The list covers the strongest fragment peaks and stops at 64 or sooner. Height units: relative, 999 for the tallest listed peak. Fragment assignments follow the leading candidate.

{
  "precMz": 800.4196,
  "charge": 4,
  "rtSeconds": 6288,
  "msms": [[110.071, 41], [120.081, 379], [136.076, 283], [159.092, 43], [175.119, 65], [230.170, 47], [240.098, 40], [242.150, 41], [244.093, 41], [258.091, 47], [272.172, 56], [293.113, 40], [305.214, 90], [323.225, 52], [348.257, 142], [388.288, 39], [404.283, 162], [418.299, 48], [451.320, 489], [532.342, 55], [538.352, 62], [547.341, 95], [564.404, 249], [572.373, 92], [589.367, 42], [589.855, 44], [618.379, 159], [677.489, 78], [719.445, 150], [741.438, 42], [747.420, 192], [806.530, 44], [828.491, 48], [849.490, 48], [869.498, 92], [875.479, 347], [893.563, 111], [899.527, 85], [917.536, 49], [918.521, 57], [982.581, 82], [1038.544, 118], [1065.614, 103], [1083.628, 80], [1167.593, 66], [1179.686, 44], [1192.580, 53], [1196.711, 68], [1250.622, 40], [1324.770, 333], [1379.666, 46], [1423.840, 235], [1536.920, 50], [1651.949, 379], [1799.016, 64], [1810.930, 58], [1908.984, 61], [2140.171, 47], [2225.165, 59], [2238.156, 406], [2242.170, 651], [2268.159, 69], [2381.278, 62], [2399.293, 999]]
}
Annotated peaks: 451.320 [y1], 120.081 [immonium F], 875.479 [b5], 136.076 [immonium Y], 564.404 [y2], 747.420 [b4], 618.379 [b3], 1038.544 [b6], 893.563 [y5], 547.341 [b2], 305.214 [tag ion], 677.489 [y3], 1167.593 [b7], 1379.666 [b9-H2O], 806.530 [y4], 1250.622 [b8-H2O]
First choice: (+304.21)-ELAEQYETELFDYEQLSELLK(+304.21) [firm]
Formula: C133[13C]14H226N26[15N]4O48; Precursor mass error: -0.7 ppm; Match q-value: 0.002; Neutral mass: 3197.649 Da; Order not fixed by the main ion series: E1-L2, T8-L16

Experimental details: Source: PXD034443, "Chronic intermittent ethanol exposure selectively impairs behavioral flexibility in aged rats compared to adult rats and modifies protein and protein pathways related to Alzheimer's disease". The biological material was derived from Rattus norvegicus. Recorded for this sample: material: hippocampus; time: aged (70 weeks old at start); tmt mix: ethanol gavage and water gavage rats; fraction: 19. Digestion protease: trypsin. Data acquired on Q Exactive HF.